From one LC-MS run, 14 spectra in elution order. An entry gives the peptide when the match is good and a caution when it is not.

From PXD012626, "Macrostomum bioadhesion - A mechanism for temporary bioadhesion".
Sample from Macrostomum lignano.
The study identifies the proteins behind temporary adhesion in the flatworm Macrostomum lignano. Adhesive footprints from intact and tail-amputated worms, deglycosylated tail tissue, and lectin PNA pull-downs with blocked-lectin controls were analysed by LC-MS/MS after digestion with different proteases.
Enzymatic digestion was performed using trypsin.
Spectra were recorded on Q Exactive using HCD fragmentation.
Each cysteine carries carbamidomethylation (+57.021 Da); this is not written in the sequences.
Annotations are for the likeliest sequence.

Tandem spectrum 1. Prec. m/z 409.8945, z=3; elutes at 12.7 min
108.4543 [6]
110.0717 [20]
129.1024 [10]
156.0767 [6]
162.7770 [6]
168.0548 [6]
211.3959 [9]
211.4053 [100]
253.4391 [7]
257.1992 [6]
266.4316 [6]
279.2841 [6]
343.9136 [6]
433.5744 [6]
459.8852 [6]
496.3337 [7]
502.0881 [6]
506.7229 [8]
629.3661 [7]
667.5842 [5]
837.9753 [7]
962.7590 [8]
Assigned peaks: no assignments
Plausible peptides: no confident match

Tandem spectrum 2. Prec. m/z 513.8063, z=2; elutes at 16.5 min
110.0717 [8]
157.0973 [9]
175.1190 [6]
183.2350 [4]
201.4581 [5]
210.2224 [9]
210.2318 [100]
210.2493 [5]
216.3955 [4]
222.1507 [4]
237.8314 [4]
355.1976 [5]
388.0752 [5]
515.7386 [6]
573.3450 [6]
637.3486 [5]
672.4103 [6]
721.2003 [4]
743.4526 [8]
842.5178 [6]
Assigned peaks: a2 at 157.0973, y1 at 175.1190, b4 at 355.1976, y5 at 573.3450, y6 at 672.4103, y7 at 743.4526, y8 at 842.5178
Plausible peptides: {"SPVAVQAAKR": "95%"}
Calculated monoisotopic mass: 1025.5982 Da

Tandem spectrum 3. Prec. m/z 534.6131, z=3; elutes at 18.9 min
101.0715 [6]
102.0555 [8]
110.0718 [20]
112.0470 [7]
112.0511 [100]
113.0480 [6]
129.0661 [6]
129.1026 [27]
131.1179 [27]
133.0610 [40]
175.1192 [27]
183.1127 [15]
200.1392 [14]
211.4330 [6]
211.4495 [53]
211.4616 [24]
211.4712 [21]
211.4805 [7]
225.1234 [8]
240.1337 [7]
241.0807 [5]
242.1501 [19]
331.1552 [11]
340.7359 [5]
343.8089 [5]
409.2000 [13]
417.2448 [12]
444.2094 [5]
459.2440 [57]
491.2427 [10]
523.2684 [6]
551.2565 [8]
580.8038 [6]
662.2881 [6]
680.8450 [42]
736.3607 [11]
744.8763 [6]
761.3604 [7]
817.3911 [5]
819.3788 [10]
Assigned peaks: Q immonium at 101.0715, E immonium at 102.0555, y1 at 175.1192, b2-NH3 at 225.1234, b2 at 242.1501, y3 at 417.2448, int. AEKD at 444.2094, y7 2+ at 459.2440, y9 2+ at 580.8038, y11 2+ at 680.8450, y12-NH3 2+ at 736.3607, y12 2+ at 744.8763
Plausible peptides: {"LQAEKDTRQDLER": "98%"}
Calculated monoisotopic mass: 1600.8169 Da

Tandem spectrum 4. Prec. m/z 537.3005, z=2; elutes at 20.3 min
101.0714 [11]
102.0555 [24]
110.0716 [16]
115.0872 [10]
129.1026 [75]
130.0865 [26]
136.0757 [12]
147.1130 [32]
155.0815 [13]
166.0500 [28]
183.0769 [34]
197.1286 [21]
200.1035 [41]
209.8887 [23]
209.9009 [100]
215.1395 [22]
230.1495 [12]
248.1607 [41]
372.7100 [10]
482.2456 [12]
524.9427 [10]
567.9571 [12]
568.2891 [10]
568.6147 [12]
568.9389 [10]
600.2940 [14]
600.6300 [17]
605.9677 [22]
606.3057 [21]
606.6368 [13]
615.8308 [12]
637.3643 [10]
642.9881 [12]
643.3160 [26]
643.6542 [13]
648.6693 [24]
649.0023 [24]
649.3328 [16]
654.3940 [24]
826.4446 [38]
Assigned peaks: y1-H2O at 129.1026, y1-NH3 at 130.0865, y1 at 147.1130, y2-H2O at 230.1495, y2 at 248.1607, b6-NH3 at 637.3643, b6 at 654.3940, b8 at 826.4446
Plausible peptides: {"RVVALDGDTK": "80%", "another sequence or form": "20%"}

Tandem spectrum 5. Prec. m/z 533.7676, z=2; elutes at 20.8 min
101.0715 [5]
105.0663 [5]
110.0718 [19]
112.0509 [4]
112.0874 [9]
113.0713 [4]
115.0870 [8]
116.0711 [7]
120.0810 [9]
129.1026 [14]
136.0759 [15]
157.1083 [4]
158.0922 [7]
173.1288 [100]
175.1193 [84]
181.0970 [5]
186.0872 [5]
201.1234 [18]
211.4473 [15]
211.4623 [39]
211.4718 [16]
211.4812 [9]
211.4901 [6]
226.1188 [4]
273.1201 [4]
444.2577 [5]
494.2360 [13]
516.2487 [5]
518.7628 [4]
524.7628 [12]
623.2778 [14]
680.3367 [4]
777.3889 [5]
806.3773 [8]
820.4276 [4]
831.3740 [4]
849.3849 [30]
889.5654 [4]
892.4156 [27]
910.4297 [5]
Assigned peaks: R-NH3 immonium at 112.0874, F immonium at 120.0810, y1-H2O at 157.1083, y1-NH3 at 158.0922, a2 at 173.1288, y1 at 175.1193, b2 at 201.1234, y2-NH3 at 273.1201, b4 at 444.2577, y4 at 494.2360, parent-H2O 2+ at 524.7628, y5 at 623.2778, b7 at 777.3889, y7-NH3 at 849.3849, b8 at 892.4156
Plausible peptides: {"SISREGFDR": "90%"}
Calculated monoisotopic mass: 1065.5203 Da

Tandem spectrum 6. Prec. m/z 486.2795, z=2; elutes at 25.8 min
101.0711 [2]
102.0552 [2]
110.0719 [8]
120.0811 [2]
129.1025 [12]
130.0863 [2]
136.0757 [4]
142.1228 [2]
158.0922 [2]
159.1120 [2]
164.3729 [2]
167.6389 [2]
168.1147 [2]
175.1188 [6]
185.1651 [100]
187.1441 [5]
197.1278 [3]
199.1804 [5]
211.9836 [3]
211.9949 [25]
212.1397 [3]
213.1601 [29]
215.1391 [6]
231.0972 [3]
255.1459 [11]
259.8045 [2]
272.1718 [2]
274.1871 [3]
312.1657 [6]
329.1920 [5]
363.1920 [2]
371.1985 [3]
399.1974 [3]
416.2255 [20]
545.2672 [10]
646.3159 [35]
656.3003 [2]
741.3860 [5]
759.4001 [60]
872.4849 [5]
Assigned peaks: E immonium at 102.0552, y1-NH3 at 158.0922, y1 at 175.1188, a2 at 185.1651, int. LT-CO at 187.1441, int. LT-H2O at 197.1278, b2 at 213.1601, int. LT at 215.1391, int. TE at 231.0972, y2-NH3 at 255.1459, y2 at 272.1718, y3-NH3 at 312.1657, y3 at 329.1920, y7-H2O 2+ at 371.1985, y4-NH3 at 399.1974, y4 at 416.2255, y5 at 545.2672, y6 at 646.3159, y7-H2O at 741.3860, y7 at 759.4001, y8 at 872.4849
Plausible peptides: {"VILTESGPR": "95%"}
Calculated monoisotopic mass: 970.5447 Da

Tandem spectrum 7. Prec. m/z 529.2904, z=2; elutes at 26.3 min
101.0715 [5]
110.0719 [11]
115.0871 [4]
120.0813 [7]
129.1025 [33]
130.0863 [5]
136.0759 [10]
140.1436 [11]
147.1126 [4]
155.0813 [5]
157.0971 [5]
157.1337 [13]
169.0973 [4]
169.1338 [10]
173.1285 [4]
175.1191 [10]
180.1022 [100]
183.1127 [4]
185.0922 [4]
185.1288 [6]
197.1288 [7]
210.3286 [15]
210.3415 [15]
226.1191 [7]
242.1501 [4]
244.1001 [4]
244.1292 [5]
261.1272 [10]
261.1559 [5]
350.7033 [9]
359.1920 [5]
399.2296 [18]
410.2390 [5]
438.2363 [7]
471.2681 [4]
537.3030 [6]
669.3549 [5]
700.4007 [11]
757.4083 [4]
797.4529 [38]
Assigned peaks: y1-H2O at 129.1025, y1-NH3 at 130.0863, y1 at 147.1126, b2-CH4SO at 197.1288, y2-NH3 at 244.1292, b2 at 261.1272, y2 at 261.1559, y7 2+ at 350.7033, y8 2+ at 399.2296, int. PPGSV at 438.2363, int. PPGSVV at 537.3030, y7 at 700.4007, y8 at 797.4529
Plausible peptides: {"LM(+15.99)PPGSVVNK": "65%", "another sequence or form": "35%"}

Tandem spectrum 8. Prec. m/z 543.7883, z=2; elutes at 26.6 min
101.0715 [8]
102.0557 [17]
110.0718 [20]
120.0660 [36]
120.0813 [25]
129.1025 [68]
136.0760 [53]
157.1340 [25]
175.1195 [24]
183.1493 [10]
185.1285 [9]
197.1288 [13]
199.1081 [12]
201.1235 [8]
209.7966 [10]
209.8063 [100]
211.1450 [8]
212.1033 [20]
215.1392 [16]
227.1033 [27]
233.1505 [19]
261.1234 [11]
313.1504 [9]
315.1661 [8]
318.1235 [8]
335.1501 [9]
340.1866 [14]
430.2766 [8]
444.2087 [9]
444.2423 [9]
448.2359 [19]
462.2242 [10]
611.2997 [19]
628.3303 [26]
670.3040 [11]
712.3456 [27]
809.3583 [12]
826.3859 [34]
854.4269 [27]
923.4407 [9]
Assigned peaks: y1-H2O at 102.0557, y1 at 120.0660, a2 at 157.1340, b2 at 185.1285, y2-H2O at 215.1392, y2 at 233.1505, int. KAD at 315.1661, int. PEL at 340.1866, int. KADE at 444.2087, b6-NH3 at 611.2997, b6 at 628.3303, b8 at 854.4269
Plausible peptides: {"ALKADEPELT": "75%", "another sequence or form": "25%"}
Probable co-eluting peptide: YPNTYICR (2+, m/z 543.76): y1 at 175.1195, b2 at 261.1234, y2 at 335.1501, y3 at 448.2359, y5 at 712.3456, y6 at 826.3859, y7 at 923.4407

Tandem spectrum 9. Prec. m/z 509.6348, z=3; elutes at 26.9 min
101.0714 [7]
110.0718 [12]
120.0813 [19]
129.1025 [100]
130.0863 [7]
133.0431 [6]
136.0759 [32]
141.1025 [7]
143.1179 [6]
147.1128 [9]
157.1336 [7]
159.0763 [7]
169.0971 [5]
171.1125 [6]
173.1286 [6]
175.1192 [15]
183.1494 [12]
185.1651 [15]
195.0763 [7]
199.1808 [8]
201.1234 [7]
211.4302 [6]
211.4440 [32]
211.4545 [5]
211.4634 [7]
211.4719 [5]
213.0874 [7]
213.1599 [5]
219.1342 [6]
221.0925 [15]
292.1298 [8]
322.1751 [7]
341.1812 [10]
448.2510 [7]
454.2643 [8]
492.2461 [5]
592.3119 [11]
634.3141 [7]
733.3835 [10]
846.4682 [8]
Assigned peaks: y1 at 175.1192, y4 at 448.2510, y6 at 634.3141, y7 at 733.3835, y8 at 846.4682
Plausible peptides: {"KVPDKLIVADSVSR": "90%"}
Calculated monoisotopic mass: 1525.8828 Da

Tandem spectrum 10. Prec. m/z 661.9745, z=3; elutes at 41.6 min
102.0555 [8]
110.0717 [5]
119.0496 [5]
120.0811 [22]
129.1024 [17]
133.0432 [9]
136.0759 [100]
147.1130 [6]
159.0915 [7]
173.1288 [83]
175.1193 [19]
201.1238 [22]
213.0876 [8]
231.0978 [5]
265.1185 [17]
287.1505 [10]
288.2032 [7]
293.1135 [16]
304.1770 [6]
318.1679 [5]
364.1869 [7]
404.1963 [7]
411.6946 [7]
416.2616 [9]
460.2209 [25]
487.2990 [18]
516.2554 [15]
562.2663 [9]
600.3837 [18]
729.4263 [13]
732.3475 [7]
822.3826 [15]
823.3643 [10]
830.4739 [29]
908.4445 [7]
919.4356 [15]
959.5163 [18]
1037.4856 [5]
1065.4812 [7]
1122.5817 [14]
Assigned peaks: no assignments
Plausible peptides: unassigned
A peptide near this m/z would explain some peaks: SLYETELAQLR (2+, m/z 661.85): y1 at 175.1193, b2 at 201.1238, y2 at 288.2032, b3 at 364.1869, y3 at 416.2616, y4 at 487.2990, y5 at 600.3837, y6 at 729.4263, y7 at 830.4739, y8 at 959.5163, y9 at 1122.5817

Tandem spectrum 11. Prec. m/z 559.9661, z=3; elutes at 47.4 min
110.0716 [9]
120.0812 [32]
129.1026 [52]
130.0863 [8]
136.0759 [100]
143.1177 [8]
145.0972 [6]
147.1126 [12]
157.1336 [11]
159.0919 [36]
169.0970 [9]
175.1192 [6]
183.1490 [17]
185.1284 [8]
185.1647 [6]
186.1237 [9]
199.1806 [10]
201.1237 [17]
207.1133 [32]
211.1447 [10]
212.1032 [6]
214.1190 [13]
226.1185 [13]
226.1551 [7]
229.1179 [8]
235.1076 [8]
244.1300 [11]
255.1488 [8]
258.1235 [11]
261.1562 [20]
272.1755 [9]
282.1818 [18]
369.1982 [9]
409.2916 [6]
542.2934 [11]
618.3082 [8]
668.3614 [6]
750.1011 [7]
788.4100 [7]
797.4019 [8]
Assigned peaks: y1-H2O at 129.1026, y1-NH3 at 130.0863, Y immonium at 136.0759, y1 at 147.1126, W immonium at 159.0919, int. VN-CO at 186.1237, int. DL-CO at 201.1237, a2 at 207.1133, int. VN at 214.1190, int. DL at 229.1179, b2 at 235.1076, y2-NH3 at 244.1300, int. AW at 258.1235, y2 at 261.1562, y5 at 618.3082, y7 at 788.4100
Plausible peptides: {"YAWLKDLGLEEVNK": "90%"}
Calculated monoisotopic mass: 1676.8774 Da

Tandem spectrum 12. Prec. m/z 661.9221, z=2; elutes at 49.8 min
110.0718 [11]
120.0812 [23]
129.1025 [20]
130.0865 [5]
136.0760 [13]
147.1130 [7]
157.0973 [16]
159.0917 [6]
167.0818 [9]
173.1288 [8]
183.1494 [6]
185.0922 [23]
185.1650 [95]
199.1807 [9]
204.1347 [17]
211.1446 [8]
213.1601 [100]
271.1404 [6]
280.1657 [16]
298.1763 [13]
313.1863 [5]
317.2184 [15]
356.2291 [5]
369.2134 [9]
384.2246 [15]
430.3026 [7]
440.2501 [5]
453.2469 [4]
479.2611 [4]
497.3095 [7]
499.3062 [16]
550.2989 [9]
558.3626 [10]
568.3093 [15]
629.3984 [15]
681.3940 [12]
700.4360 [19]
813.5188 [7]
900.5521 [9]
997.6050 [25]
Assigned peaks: y1-H2O at 129.1025, y1-NH3 at 130.0865, y1 at 147.1130, int. PS-CO at 157.0973, int. PS-H2O at 167.0818, int. IP-CO at 183.1494, int. PS at 185.0922, a2 at 185.1650, y2 at 204.1347, int. IP at 211.1446, b2 at 213.1601, int. AAGA at 271.1404, int. IPS-H2O at 280.1657, int. IPS at 298.1763, int. IAAG at 313.1863, y3 at 317.2184, int. PSIA at 369.2134, y4 at 430.3026, int. PSIAA at 440.2501, y11 2+ at 499.3062, y6 at 558.3626, y7 at 629.3984, y8 at 700.4360, y9 at 813.5188, y10 at 900.5521, y11 at 997.6050
Plausible peptides: {"VLIPSIAAGAIIGK": "98%"}
Calculated monoisotopic mass: 1321.8333 Da

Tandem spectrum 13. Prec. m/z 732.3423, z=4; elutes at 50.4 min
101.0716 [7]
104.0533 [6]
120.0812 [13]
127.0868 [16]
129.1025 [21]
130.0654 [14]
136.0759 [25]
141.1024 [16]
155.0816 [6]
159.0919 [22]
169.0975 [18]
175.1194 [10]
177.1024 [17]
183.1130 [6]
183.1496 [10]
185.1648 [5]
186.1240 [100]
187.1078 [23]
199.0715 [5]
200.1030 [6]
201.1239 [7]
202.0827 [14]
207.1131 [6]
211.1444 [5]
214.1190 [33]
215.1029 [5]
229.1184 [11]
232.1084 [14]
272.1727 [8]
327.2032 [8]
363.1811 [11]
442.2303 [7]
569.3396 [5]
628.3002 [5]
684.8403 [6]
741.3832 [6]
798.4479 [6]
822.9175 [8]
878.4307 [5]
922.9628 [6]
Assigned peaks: no assignments
Plausible peptides: not identified

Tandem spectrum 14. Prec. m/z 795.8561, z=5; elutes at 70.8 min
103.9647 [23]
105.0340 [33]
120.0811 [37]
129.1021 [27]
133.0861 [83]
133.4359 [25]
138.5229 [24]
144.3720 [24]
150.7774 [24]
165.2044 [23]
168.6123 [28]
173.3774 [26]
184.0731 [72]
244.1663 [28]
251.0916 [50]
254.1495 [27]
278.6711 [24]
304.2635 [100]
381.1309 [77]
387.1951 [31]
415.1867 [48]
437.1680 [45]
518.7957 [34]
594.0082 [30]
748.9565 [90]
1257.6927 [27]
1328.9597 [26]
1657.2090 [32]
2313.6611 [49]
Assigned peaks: no assignments
Plausible peptides: unidentified